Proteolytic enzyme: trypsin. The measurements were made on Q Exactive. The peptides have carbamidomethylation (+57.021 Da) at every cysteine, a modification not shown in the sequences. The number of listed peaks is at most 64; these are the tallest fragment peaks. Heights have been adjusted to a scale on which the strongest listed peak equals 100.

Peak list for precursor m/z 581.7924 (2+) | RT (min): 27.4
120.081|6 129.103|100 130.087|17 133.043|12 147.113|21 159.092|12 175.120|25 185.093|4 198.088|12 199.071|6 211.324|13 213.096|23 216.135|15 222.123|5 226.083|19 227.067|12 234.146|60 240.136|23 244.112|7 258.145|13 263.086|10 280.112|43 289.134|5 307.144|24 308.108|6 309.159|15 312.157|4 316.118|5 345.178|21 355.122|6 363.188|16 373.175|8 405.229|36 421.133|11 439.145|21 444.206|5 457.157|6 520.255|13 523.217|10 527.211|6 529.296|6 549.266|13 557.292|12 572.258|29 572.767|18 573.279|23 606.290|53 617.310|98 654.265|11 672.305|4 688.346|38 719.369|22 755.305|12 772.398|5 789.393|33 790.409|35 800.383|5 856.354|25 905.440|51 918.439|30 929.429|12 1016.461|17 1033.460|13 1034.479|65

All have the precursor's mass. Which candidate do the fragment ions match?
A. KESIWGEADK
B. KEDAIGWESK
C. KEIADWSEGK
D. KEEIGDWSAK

Answer: B

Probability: 99%
Fragment assignments: y1 = 147.113, y2 = 234.146, y3 = 363.188, y4 = 549.266, y5 = 606.290, y6 = 719.369, y7 = 790.409, y8 = 905.440, y9 = 1034.479, b2 = 258.145, b3 = 373.175, b4 = 444.206, b5 = 557.292, b7 = 800.383, b8 = 929.429, b9 = 1016.461, y1-H2O = 129.103, y1-NH3 = 130.087, y2-H2O = 216.135, y7-H2O = 772.398, b2-H2O = 240.136, a3 = 345.178, a5 = 529.296, parent-NH3^2 = 573.279, imm W = 159.092
Probable co-eluting peptide: QDETAPDVMR, charge 2, m/z 581.27; its peaks: y1 = 175.120, y3 = 405.229, y4 = 520.255, y5 = 617.310, y6 = 688.346, y7 = 789.393, y8 = 918.439, y9 = 1033.460